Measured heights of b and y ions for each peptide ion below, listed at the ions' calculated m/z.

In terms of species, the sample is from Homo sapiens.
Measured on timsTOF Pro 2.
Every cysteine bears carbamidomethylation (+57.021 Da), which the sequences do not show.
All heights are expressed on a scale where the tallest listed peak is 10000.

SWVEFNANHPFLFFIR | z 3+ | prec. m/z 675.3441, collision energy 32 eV
-----
(826.4226,10000) "y13²⁺"
(538.8057,8418) "y8²⁺"
(470.2762,7427) "y7²⁺"
(761.9013,7031) "y12²⁺"
(875.9568,7031) "y14²⁺"
(939.5451,6533) "y7"
(435.2714,6338) "y3"
(274.1186,6040) "b2"
(834.3781,6040) "b7"
(688.3671,5742) "y11²⁺"
(1076.6040,5645) "y8"
(649.2980,5249) "b5"
(582.3398,4851) "y4"
(695.4239,3069) "y5"
(842.4923,2178) "y6"
(502.2296,1089) "b4"
-----

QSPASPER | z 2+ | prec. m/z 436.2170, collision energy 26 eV
-----
(559.2834,10000) "y5"
(384.1878,9688) "b4"
(656.3362,8750) "y6"
(488.2463,6250) "y4"
(401.2143,4480) "y3"
(743.3682,2605) "y7"
-----

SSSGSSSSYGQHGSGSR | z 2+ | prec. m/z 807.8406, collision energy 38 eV
-----
(463.2259,10000) "y5"
(728.3434,9863) "y7"
(600.2849,9307) "y6"
(785.3649,9307) "y8"
(406.2045,8193) "y4"
(1209.5243,8057) "y12"
(948.4282,7778) "y9"
(580.2209,7222) "b7"
(667.2529,7222) "b8"
(1015.3963,6665) "b11"
(1152.4552,6665) "b12"
(1122.4923,5000) "y11"
(493.1889,4307) "b6"
(1209.4767,3750) "b13"
(1035.4602,3611) "y10"
(1296.5563,3611) "y13"
(1440.5623,3057) "b16"
-----

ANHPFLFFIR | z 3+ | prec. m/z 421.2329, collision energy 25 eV
-----
(435.2714,10000) "y3"
(323.1462,5869) "b3"
(582.3398,5161) "y4"
(420.1990,4902) "b4"
(288.2030,4775) "y2"
(567.2674,3999) "b5"
(939.5451,2129) "y7"
(680.3515,1548) "b6"
-----

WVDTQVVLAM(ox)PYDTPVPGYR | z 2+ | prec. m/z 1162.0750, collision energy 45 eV
-----
(630.2882,10000) "b5"
(941.5091,9668) "b8"
(492.2565,7891) "y4"
(1012.5462,7778) "b9"
(1382.6409,7778) "y12"
(1164.5684,6890) "y10"
(401.1819,6001) "b3"
(729.3566,5444) "b6"
(1159.5817,5444) "b10"
(688.3777,5332) "y6"
(904.4523,4888) "y8"
(789.4254,3333) "y7"
(1495.7250,3223) "y13"
(828.4250,3110) "b7"
(1534.7246,3110) "b13"
(1311.6038,2666) "y11"
-----

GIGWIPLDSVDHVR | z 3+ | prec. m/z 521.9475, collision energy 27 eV
-----
(519.2723,10000) "y9²⁺"
(1037.5375,5957) "y9"
(575.8144,5200) "y10²⁺"
(411.2463,4756) "y3"
(695.3617,4133) "b13²⁺"
(527.2977,3689) "b5"
(827.4006,3645) "y7"
(526.2732,3379) "y4"
(356.6905,3289) "y6²⁺"
(697.3647,3289) "y12²⁺"
(712.3737,3289) "y6"
(274.1874,2489) "y2"
(414.2039,2356) "y7²⁺"
(940.4847,2267) "y8"
(1038.5619,2089) "b10"
(313.1745,2045) "y5²⁺"
(625.3416,1733) "y5"
(414.2136,1333) "b4"
-----

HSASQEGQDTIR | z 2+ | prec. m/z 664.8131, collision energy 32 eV
-----
(389.2507,10000) "y3"
(511.2259,4722) "b5"
(818.4003,3889) "y7"
(1033.4908,3125) "y9"
(689.3577,2291) "y6"
(1191.5601,2222) "y11"
(1104.5280,1945) "y10"
(825.3486,1666) "b8"
(946.4589,1528) "y8"
-----

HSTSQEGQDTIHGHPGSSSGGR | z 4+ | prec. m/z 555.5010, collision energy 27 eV
-----
(607.2794,10000) "y7"
(518.2394,9912) "y11²⁺"
(352.6697,7490) "y8²⁺"
(775.3588,6387) "y16²⁺"
(758.3322,5015) "b14²⁺"
(682.8187,4626) "y14²⁺"
(550.2579,4209) "y6"
(574.7814,3494) "y12²⁺"
(364.1539,3433) "b7²⁺"
(1035.4714,3374) "y11"
(670.2791,3284) "b6"
(746.8480,3284) "y15²⁺"
(704.3322,3254) "y8"
(839.8801,3164) "y17²⁺"
(421.1992,3135) "y9²⁺"
(541.2365,3074) "b5"
(485.6967,2954) "b9²⁺"
(335.6432,2776) "b6²⁺"
(225.0982,2686) "b2"
(449.7099,2537) "y10²⁺"
(289.1619,2388) "y3"
(326.1459,2358) "b3"
(413.1779,2150) "b4"
(689.8027,2150) "b13²⁺"
(661.2920,2059) "b12²⁺"
(898.4126,2059) "y10"
(727.3005,2030) "b7"
(463.2259,1613) "y5"
(376.1939,1373) "y4"
(1148.5555,1343) "y12"
(625.3052,1313) "y13²⁺"
(841.3911,1254) "y9"
(947.4254,1254) "y19²⁺"
(536.2205,836) "b10²⁺"
(1184.5178,776) "b11"
(855.3591,597) "b8"
(1071.4337,298) "b10"
(970.3861,269) "b9"
-----

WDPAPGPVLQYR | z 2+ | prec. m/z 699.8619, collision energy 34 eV
-----
(929.5203,10000) "y8"
(832.4676,3665) "y7"
(579.3250,3235) "y4"
(470.2034,3032) "b4"
(466.2408,2354) "y3"
(775.4461,2081) "y6"
(1097.6102,1606) "y10"
(399.1663,1516) "b3"
(567.2562,1312) "b5"
(1000.5574,1312) "y9"
(678.3933,1154) "y5"
(338.1823,928) "y2"
(624.2776,905) "b6"
(1212.6372,814) "y11"
(302.1135,769) "b2"
(820.3988,565) "b8"
(1224.6047,565) "b11"
(933.4829,498) "b9"
(721.3304,226) "b7"
-----

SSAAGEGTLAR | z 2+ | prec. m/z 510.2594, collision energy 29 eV
-----
(246.1084,10000) "b3"
(317.1456,5732) "b4"
(703.3734,5181) "y7"
(774.4105,4695) "y8"
(359.2401,3721) "y3"
(845.4476,3110) "y9"
(932.4796,3110) "y10"
(517.3093,2805) "y5"
(646.3519,1586) "y6"
-----

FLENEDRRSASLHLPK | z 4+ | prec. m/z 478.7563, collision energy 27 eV
-----
(653.3127,10000) "b11²⁺"
(244.1656,7212) "y2"
(582.8516,7051) "y10²⁺"
(504.8011,6641) "y9²⁺"
(834.9263,6230) "b14²⁺"
(390.2024,5737) "b3"
(607.3926,5737) "y5"
(709.8548,5327) "b12²⁺"
(640.3651,5166) "y11²⁺"
(357.2496,4753) "y3"
(761.9079,4753) "y13²⁺"
(574.2782,4426) "b9²⁺"
(778.3842,4343) "b13²⁺"
(694.4246,1968) "y6"
(748.3148,1968) "b6"
(765.4617,820) "y7"
-----

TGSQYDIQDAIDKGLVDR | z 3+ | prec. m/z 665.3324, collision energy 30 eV
-----
(874.9443,10000) "y15²⁺"
(493.7851,9326) "y9²⁺"
(671.8699,9326) "y12²⁺"
(918.4603,8750) "y16²⁺"
(729.3834,7690) "y13²⁺"
(802.4418,6348) "y7"
(915.5258,5674) "y8"
(374.1670,5576) "b4"
(810.9150,5190) "y14²⁺"
(246.1084,5000) "b3"
(559.3198,2404) "y5"
-----

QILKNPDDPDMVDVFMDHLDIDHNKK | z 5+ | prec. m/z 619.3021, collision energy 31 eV
-----
(560.2989,10000) "y9²⁺"
(617.8124,7344) "y10²⁺"
(641.3365,6724) "y5"
(756.8668,6372) "y12²⁺"
(863.9145,6196) "y14²⁺"
(483.3289,5664) "b4"
(275.2078,5044) "y2"
(913.4487,5044) "y15²⁺"
(526.3096,4956) "y4"
(987.4528,4956) "b17²⁺"
(683.3326,3894) "y11²⁺"
(864.4191,3806) "b15²⁺"
(869.4476,3716) "y7"
(754.4206,3628) "y6"
(683.8372,3452) "b12²⁺"
(1036.4824,3186) "y17²⁺"
(982.5316,1858) "y8"
-----

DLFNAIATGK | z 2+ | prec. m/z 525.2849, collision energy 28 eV
-----
(674.3832,10000) "y7"
(305.1819,9512) "y3"
(376.2191,7710) "y4"
(489.3031,7432) "y5"
(376.1867,7290) "b3"
(821.4516,6040) "y8"
(745.3879,5210) "b7"
(560.3402,4375) "y6"
(490.2296,4307) "b4"
-----